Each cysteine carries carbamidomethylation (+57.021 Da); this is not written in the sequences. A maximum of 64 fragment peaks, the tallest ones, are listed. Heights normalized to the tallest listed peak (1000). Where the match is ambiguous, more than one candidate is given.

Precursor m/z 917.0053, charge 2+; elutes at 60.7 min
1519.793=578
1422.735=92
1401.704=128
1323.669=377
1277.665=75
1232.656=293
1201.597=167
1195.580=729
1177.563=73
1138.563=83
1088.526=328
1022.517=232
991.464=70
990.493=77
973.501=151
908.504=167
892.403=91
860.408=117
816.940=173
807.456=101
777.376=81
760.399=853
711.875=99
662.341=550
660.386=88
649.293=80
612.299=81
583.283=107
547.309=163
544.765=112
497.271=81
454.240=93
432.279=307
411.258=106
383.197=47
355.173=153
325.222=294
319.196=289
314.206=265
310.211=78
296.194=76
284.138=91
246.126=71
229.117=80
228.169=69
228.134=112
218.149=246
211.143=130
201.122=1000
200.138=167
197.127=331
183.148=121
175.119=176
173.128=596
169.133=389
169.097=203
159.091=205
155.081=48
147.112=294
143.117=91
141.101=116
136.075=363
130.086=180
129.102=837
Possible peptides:
1. SLLPVKGDDTFLDLTAK - very strong, 99%
Modified residues: none; Theoretical neutral mass: 1831.9931 Da; Error: +1.6 ppm; Intensity explained: 72%; Cleavages seen: 14 of 16; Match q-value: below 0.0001; Observed mass: 1831.996 Da; Order taken from the database: S1-L2
Identified fragments:
mz,ion
129.102,y_1-18
130.086,y_1-17
147.112,y_1
169.133,internal PV-28
173.128,a_2
183.148,internal LP-28
197.127,internal PV
200.138,y_2-18
201.122,b_2
211.143,internal LP
218.149,y_2
228.169,internal VK
229.117,internal LD
296.194,b_3-18
310.211,internal LPV
314.206,b_3
319.196,y_3
325.222,internal PVK
411.258,b_4
432.279,y_4
497.271,internal PVKGD
547.309,y_5
612.299,internal PVKGDD
660.386,y_6
662.341,y_12^2
711.875,y_13^2
760.399,y_14^2
807.456,y_7
816.940,y_15^2
908.504,y_8
1138.563,y_10
1177.563,y_11-18
1195.580,y_11
1323.669,y_12
1422.735,y_13
1519.793,y_14

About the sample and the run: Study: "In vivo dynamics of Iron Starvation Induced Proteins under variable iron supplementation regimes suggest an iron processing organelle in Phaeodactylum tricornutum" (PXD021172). Sample source (organism): Phaeodactylum tricornutum. The sample: material: cells. Protease for the digest: trypsin. Instrument = Q Exactive Plus.